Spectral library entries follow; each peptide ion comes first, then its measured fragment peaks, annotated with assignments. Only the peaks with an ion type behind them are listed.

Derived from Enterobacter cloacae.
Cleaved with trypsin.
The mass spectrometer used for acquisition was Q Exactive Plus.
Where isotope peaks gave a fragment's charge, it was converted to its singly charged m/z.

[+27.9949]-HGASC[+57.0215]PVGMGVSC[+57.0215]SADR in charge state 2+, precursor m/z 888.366
(166.061) 8 = b1
(175.120) 12 = y1
(195.088) 3 = a2
(223.083) 16 = b2
(266.125) 9 = a3
(276.109) 5 = b3-H2O
(294.120) 21 = b3
(345.129) 1 = int(SC[+57.0215]P)
(363.140) 13 = b4-H2O
(381.151) 13 = b4
(513.191) 6 = a5
(523.171) 23 = b5-H2O
(541.183) 20 = b5
(608.245) 3 = y5
(695.282) 7 = y6
(719.306) 3 = b7-H2O
(737.308) 8 = b7
(794.335) 5 = b8
(851.370) 22 = y8
(982.404) 8 = b10
(1039.430) 40 = y10
(1138.507) 4 = y11
(1235.554) 100 = y12
(1395.581) 16 = y13
(1397.568) 3 = b14-H2O
(1482.611) 25 = y14
(1553.646) 6 = y15
(1610.678) 6 = y16
Certainty: 0.90

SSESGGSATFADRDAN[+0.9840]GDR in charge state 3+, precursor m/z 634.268
(147.077) 9 = a2
(157.061) 10 = b2-H2O
(175.072) 8 = b2
(175.120) 13 = y1
(189.087) 3 = int(SE-CO)
(199.072) 8 = int(SE-H2O)
(217.082) 5 = int(SE)
(286.104) 10 = b3-H2O
(304.116) 2 = b3
(347.169) 23 = y3
(373.140) 1 = b4-H2O
(460.201) 2 = y8++
(533.233) 7 = y5
(790.336) 6 = y16-H2O++
(804.362) 7 = y7
(973.405) 1 = y9-NH3
(990.433) 4 = y9
(1137.503) 5 = y10
(1238.549) 12 = y11
(1309.585) 15 = y12
(1396.616) 12 = y13
(1453.636) 25 = y14
(1510.656) 56 = y15
(1597.688) 100 = y16
Certainty: 0.98

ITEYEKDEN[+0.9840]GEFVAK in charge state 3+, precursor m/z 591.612
(129.103) 77 = y1-H2O
(130.087) 18 = y1-NH3
(136.076) 35 = imm. Y
(143.118) 5 = int(VA-CO)
(147.113) 36 = y1
(171.113) 4 = int(VA)
(187.145) 64 = a2
(197.129) 21 = b2-H2O
(200.140) 10 = y2-H2O
(201.124) 4 = y2-NH3
(203.104) 21 = int(TE-CO)
(213.088) 5 = int(TE-H2O)
(215.140) 34 = b2
(218.151) 61 = y2
(231.098) 31 = int(TE)
(265.119) 26 = int(EY-CO)
(275.103) 7 = int(EY-H2O)
(293.114) 17 = int(EY)
(317.220) 20 = y3
(326.173) 6 = b3-H2O
(355.164) 3 = int(EKD-H2O)
(373.175) 5 = int(EKD)
(394.163) 10 = int(TEY)
(464.290) 19 = y4
(488.204) 3 = int(KDEN[+0.9840])
(523.210) 6 = int(TEYE)
(536.239) 5 = int(YEKD)
(624.798) 5 = y11-H2O++
(625.286) 6 = y11-NH3++
(633.800) 13 = y11++
(650.356) 52 = y6
(765.383) 42 = y7
(894.426) 20 = y8
(895.414) 12 = y8 M+1
(1009.453) 67 = y9
(1119.535) 4 = y10-H2O
(1137.546) 82 = y10
(1266.584) 19 = y11
(1429.656) 83 = y12
(1540.686) 46 = y13-H2O
(1558.697) 44 = y13
(1659.745) 100 = y14
Certainty: 0.99